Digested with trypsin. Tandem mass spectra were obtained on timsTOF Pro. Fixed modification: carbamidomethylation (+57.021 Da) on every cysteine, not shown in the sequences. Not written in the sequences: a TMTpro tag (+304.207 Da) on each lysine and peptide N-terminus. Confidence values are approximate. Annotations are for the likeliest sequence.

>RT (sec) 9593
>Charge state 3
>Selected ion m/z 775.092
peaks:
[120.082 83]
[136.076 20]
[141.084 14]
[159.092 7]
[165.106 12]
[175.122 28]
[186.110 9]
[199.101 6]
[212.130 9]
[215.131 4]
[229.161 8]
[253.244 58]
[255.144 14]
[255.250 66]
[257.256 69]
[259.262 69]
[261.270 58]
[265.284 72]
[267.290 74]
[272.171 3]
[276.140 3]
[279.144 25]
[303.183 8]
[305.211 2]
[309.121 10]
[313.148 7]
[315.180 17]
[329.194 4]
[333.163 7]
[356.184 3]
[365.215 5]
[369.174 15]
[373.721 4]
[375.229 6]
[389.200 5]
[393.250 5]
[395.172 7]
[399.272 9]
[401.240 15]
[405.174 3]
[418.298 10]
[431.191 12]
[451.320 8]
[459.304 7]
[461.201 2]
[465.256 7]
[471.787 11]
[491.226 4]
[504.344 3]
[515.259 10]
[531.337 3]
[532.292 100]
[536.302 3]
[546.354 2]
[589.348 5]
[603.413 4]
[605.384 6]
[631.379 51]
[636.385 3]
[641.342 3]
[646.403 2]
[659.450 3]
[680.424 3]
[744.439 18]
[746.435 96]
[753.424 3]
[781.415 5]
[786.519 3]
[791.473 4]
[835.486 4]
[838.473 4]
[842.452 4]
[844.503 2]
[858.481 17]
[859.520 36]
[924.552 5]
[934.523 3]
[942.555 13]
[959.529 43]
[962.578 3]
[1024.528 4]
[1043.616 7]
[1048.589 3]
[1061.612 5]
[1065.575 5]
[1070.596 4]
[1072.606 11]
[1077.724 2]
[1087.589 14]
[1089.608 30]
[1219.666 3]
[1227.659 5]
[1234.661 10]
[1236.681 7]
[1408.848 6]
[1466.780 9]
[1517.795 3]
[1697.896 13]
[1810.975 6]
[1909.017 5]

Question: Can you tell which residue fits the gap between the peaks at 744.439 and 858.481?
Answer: Observed difference: 114.042. Matching residue: asparagine (N). Residue mass: 114.043.

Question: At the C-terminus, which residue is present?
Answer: R, arginine.

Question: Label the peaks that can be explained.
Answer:
272.171: y2 +PR
532.292: y4 +PY
744.439: y6 +LV
858.481: y7 +N
959.529: y8 +T
1087.589: y9 +Q
1234.661: y10 +F
418.298: b1 +L
746.435: b4 +NVD
859.520: b5 +L
1089.608: b7 +TE
1236.681: b8 +F
255.144: y2-17
515.259: y4-17
942.555: b6-18
504.344: a2
603.413: a3
1061.612: a7
405.174: int(EFQ)
491.226: int(FQTN)
120.082: immonium F
136.076: immonium Y

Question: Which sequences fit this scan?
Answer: LNVDLTEFQTNLVPYPR (confidence 99%)

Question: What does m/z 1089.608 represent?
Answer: The m/z 1089.608 peak is b7, meaning the first 7 residues (LNVDLTE), charge 1+.

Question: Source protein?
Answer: Tubulin alpha-1A chain (TUBA1A, P68362), residues 248 to 264 (shared; other genes: 13).